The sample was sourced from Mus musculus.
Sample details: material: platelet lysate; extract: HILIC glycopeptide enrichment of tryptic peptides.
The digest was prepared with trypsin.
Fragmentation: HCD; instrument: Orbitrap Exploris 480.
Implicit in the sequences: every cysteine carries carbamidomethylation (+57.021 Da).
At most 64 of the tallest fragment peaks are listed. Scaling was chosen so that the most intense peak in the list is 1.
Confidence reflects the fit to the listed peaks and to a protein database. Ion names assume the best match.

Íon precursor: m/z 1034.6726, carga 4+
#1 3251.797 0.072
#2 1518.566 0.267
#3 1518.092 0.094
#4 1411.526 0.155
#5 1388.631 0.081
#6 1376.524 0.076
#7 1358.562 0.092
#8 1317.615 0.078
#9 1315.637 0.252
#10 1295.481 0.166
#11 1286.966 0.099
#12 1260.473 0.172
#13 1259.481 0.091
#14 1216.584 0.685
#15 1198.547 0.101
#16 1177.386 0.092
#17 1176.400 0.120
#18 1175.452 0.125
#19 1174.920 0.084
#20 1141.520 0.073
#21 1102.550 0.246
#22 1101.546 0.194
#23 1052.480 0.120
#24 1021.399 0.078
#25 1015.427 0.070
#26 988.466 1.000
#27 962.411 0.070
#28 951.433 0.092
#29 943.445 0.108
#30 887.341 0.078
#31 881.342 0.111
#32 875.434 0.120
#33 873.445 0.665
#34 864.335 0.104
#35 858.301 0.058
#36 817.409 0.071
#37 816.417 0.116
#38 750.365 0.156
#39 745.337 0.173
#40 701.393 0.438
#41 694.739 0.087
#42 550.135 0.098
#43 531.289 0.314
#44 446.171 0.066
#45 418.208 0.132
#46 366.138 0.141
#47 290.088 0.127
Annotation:
- y3, 418.208
- int CAVD, 446.171
- y4, 531.289
- b4, 550.135
- b11(2+), 694.739
- y6, 701.393
- y7, 816.417
- y8, 873.445
- y9, 988.466
- y10, 1101.546
- y10 13C, 1102.550
- b9, 1176.400
- y11-H2O, 1198.547
- y11, 1216.584
- b23-NH3(2+), 1286.966
- b23(2+), 1295.481
- y12, 1315.637
Putative IDs:
- CDNCPYNHN(+0.98)PDQADTDKNGEGDACAVDIDGDGILNER (prob. 35%)
- CDNCPYN(+0.98)HNPDQADTDKNGEGDACAVDIDGDGILNER (prob. 30%)
- CDNCPYNHNPDQADTDKN(+0.98)GEGDACAVDIDGDGILNER (prob. 10%)
- another sequence or form (prob. 25%)
The peaks do not settle the modification site.
Precursor neutral mass: 4134.661 Da